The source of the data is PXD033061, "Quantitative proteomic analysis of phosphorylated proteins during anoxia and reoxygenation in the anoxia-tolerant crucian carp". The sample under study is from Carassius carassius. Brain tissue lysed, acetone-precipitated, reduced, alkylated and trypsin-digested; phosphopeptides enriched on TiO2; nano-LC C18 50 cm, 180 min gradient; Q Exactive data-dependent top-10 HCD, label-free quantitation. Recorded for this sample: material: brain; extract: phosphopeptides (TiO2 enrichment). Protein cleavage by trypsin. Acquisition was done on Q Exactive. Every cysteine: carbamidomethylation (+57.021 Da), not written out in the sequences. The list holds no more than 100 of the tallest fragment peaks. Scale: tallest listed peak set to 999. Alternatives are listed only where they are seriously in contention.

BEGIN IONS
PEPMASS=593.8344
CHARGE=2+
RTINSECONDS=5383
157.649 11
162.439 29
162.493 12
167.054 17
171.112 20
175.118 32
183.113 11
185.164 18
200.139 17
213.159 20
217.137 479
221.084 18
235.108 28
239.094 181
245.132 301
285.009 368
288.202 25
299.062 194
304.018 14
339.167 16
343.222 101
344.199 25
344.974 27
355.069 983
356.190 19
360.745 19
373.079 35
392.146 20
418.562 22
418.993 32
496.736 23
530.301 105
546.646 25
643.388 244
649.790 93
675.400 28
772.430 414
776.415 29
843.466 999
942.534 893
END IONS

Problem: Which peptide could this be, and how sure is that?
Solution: MLVAELNQLR (confidence 99%)

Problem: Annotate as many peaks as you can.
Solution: 843.466 = y7, 942.534 = y8, 217.137 = a2, 772.430 = y6, 245.132 = b2, 643.388 = y5, 530.301 = y4, 175.118 = y1, 344.199 = b3, 288.202 = y2, 213.159 = int LV, 171.112 = int VA, 356.190 = int LNQ, 185.164 = int LV-28

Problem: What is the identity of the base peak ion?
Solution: m/z 843.466 is due to y7, that is, the last 7 residues (AELNQLR), charge 1+.

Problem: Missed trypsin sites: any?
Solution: No.

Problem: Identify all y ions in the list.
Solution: y1, y2, y4, y5, y6, y7 and y8.